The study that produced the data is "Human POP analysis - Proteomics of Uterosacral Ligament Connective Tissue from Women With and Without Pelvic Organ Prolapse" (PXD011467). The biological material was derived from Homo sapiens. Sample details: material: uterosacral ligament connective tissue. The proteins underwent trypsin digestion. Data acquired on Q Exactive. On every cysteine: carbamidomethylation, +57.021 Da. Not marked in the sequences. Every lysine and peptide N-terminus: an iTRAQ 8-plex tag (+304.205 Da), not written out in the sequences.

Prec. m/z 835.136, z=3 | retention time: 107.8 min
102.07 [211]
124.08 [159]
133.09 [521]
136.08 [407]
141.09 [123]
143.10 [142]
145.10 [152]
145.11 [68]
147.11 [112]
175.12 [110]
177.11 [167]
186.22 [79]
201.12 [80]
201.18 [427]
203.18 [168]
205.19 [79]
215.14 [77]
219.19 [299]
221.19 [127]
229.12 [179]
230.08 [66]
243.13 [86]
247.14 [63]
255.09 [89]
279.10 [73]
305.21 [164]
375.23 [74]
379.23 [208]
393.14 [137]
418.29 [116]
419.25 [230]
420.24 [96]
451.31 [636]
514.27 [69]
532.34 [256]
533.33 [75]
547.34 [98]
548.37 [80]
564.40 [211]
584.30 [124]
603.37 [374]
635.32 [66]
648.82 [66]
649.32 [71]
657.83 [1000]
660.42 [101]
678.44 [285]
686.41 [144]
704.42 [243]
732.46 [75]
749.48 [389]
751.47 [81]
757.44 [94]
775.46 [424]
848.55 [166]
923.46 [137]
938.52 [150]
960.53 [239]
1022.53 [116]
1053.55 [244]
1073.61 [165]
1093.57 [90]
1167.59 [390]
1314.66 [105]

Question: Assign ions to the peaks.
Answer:
- 136.08: imm(Y)
- 201.12: int. VE-CO
- 215.14: int. EL-CO
- 229.12: int. VE
- 230.08: int. DN
- 243.13: int. EL
- 247.14: int. FV
- 279.10: int. YD
- 305.21: tag ion
- 393.14: int. YDN
- 419.25: b1
- 451.31: y1
- 532.34: b2
- 564.40: y2
- 603.37: b3
- 678.44: y3
- 686.41: b4-H2O
- 704.42: b4
- 732.46: y4-NH3
- 749.48: y4
- 757.44: b5-H2O
- 775.46: b5
- 848.55: y5
- 938.52: b6
- 1053.55: b7
- 1167.59: b8
- 1314.66: b9

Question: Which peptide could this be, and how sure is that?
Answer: NLATAYDNFVELVANLK
Match confidence: 0.99